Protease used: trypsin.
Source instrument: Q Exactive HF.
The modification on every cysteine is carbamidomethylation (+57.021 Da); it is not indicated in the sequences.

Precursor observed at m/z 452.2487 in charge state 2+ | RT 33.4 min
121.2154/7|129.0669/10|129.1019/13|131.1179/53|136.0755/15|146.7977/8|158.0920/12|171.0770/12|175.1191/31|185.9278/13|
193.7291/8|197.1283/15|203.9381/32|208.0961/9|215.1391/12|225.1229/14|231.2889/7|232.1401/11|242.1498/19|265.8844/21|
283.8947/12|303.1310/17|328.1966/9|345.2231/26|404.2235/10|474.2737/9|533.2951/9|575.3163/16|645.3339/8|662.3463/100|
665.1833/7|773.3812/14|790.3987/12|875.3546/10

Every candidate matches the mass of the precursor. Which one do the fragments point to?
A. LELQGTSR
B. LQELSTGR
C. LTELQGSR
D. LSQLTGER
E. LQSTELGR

Selected: E, LQSTELGR.

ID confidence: 99%
Assignments:
158.0920 y1-NH3
175.1191 y1
225.1229 b2-NH3
232.1401 y2
242.1498 b2
328.1966 y3-NH3
345.2231 y3
474.2737 y4
575.3163 y5
662.3463 y6
773.3812 y7-NH3
790.3987 y7